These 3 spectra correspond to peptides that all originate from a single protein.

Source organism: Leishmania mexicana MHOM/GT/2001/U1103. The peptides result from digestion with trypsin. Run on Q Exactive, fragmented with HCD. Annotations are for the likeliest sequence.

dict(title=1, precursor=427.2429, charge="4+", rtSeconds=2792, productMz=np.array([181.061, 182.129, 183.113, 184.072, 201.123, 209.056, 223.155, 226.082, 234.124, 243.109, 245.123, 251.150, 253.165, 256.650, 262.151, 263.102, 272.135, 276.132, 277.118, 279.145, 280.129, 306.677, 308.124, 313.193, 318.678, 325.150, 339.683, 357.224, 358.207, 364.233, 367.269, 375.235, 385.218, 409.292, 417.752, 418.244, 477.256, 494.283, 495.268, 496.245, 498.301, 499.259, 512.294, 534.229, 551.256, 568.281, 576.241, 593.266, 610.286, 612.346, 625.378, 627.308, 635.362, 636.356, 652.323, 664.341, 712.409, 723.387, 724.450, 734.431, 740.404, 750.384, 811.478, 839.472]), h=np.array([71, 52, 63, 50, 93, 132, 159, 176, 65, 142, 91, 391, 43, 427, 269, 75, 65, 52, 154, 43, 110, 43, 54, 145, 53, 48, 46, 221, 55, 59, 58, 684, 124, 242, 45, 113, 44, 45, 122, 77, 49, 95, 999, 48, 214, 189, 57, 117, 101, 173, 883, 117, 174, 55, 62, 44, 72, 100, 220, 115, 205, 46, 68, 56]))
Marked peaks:
262.151 y2
375.235 y3
625.378 y5
313.193 y5(2+)
724.450 y6
243.109 b2
512.294 b4
256.650 b4(2+)
740.404 b6
245.123 y2-17
357.224 y3-18
358.207 y3-17
417.752 y7-18(2+)
418.244 y7-17(2+)
226.082 b2-17
494.283 b4-18
495.268 b4-17
712.409 a6
183.113 internal LS-18
201.123 internal LS
223.155 internal LH-28
251.150 internal LH
272.135 internal RD
364.233 internal LHL
385.218 internal IRD
498.301 internal IRDI
499.259 internal RDIN
Leading candidate: NQIRDINQVLHLSR
Chance of being right: 0.99

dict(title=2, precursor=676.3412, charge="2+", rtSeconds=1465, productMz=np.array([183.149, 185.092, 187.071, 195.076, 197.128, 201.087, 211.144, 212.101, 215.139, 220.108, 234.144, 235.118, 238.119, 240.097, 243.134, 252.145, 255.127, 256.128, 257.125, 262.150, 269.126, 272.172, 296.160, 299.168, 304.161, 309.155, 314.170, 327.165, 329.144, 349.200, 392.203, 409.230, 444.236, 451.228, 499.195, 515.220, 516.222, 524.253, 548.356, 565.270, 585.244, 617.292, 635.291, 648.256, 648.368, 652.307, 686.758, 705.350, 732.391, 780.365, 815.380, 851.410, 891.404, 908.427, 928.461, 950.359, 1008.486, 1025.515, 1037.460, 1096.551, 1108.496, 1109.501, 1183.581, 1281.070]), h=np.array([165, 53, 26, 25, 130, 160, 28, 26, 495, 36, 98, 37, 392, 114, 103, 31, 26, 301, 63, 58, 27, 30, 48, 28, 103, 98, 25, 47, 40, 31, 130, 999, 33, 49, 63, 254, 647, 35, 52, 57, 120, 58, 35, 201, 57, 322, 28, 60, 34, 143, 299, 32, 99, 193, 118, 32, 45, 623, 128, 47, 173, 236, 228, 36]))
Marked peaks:
409.230 y3
524.253 y4
815.380 y6
928.461 y7
1025.515 y8
1096.551 y9
1183.581 y10
256.128 b3
327.165 b4
392.203 y3-17
635.291 y5-17
1008.486 y8-17
238.119 b3-18
309.155 b4-18
183.149 internal PI-28
185.092 internal PS
211.144 internal PI
235.118 internal PH
617.292 internal PIYQD
Leading candidate: APSAPIYQDPHR
Chance of being right: 0.99
Probable co-eluting peptide: EIAEQQSNFER (2+), giving b2 243.134, y2 304.161, b3 314.170, y3 451.228, y4 565.270, y5 652.307, y6 780.365, y8 1037.460, y9 1108.496

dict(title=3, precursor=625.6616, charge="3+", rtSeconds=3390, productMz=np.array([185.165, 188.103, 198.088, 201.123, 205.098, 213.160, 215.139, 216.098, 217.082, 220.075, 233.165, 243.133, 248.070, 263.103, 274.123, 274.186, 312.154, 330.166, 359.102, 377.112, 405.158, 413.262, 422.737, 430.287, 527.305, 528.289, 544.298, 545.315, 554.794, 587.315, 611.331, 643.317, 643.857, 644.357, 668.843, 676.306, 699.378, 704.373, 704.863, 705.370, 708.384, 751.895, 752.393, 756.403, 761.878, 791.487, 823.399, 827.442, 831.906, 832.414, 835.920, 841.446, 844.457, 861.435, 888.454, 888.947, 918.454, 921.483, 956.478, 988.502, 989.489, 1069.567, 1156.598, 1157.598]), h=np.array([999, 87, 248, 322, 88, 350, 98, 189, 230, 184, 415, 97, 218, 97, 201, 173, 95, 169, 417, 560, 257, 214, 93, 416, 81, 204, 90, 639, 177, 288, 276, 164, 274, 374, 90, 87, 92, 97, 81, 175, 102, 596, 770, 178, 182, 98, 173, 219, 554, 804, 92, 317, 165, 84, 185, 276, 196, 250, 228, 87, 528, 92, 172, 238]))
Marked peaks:
430.287 y3
545.315 y4
844.457 y7
422.737 y7(2+)
587.315 y10(2+)
643.857 y11(2+)
708.384 y12(2+)
751.895 y13(2+)
831.906 y14(2+)
888.454 y15(2+)
213.160 b2
413.262 y3-17
527.305 y4-18
528.289 y4-17
643.317 y5-17
756.403 y6-17
827.442 y7-17
956.478 y8-17
1069.567 y9-17
1156.598 y10-17
699.378 y12-18(2+)
823.399 y14-17(2+)
185.165 a2
201.123 internal LS
215.139 internal EL-28
217.082 internal SE
220.075 internal C[Carbamidomethyl]S-28
243.133 internal EL
248.070 internal C[Carbamidomethyl]S
274.123 internal LC[Carbamidomethyl]
312.154 internal SEL-18
330.166 internal SEL
359.102 internal C[Carbamidomethyl]SE-18
377.112 internal C[Carbamidomethyl]SE
644.357 y11(2+) M+1
752.393 y13(2+) M+1
832.414 y14(2+) M+1
1157.598 y10-17 M+1
Leading candidate: VLC[Carbamidomethyl]SELSLEALDDVRR
Chance of being right: 0.99

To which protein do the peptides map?
U2A'/phosphoprotein 32 family A C-terminal domain-containing protein (LMXM_34_3310, E9B6L0).

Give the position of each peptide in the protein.
NQIRDINQVLHLSR (74-87), APSAPIYQDPHR (227-238), VLCSELSLEALDDVRR (280-295).

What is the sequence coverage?
14% coverage, from 42 of 303 residues.